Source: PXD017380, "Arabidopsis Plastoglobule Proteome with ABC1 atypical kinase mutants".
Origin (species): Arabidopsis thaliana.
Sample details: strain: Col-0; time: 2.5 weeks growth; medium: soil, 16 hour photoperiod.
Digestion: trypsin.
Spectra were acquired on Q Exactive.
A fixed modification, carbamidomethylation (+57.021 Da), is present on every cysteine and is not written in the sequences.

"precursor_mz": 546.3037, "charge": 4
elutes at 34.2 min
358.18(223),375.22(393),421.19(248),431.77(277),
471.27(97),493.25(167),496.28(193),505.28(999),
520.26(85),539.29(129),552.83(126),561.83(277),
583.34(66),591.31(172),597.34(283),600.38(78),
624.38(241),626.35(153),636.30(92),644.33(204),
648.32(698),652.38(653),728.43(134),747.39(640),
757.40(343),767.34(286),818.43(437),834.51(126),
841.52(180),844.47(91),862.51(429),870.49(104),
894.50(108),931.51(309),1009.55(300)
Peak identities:
m/z 421.19: y3+
m/z 520.26: y4+
m/z 591.31: y5+
m/z 648.32: y6+
m/z 747.39: y7+
m/z 818.43: y8+
m/z 931.51: y9+
m/z 597.34: b5+
m/z 894.50: b8+
m/z 496.28: b9++
m/z 552.83: b10++
m/z 626.35: b11++
m/z 358.18: internal PIM(ox)
m/z 652.38: internal PTRPSI
Suggested sequence: LEPTRPSIPIM(ox)LAVGAVHQH
Match confidence: almost certain
PTMs: oxidation on M11
Elemental formula: C97H160N28O27S
Matched intensity: 46%
Bonds covered: 11 of 19
Observed mass: 2181.186 Da